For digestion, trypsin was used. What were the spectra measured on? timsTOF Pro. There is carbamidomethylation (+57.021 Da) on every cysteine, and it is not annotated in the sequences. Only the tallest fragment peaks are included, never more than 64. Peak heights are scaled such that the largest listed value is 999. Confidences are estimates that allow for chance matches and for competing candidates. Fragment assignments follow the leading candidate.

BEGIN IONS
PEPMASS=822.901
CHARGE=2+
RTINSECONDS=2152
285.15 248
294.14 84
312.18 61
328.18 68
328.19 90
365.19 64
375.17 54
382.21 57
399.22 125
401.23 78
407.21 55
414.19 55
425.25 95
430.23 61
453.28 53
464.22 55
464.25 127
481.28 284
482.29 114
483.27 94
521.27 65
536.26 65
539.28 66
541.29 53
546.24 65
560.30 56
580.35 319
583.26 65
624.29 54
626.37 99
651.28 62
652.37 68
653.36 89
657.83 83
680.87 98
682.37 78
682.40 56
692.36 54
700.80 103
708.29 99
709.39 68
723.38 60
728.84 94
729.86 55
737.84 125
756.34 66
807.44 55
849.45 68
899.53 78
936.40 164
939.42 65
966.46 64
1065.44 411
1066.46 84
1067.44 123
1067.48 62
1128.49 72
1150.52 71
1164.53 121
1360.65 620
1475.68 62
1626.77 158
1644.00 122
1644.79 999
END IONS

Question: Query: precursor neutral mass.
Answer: The m/z less the proton mass (1.00728), all multiplied by 2, is 1643.787 Da.

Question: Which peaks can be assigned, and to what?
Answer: 407.21: y3+ +MTR | 536.26: y4+ +E | 651.28: y5+ +D | 708.29: y6+ +G | 936.40: y8+ +LD | 1065.44: y9+ +E | 1164.53: y10+ +V | 1360.65: y12+ +PV | 737.84: y13++ +N | 285.15: b3+ +VAN | 382.21: b4+ +P | 481.28: b5+ +V | 580.35: b6+ +V | 709.39: b7+ +E | 728.84: y13-H2O++ | 365.19: b4-NH3+ | 464.25: b5-NH3+ | 692.36: b7-NH3+ | 1644.79: precursor+

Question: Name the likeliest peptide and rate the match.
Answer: VANPVVELDGDEMTR, confident, 99%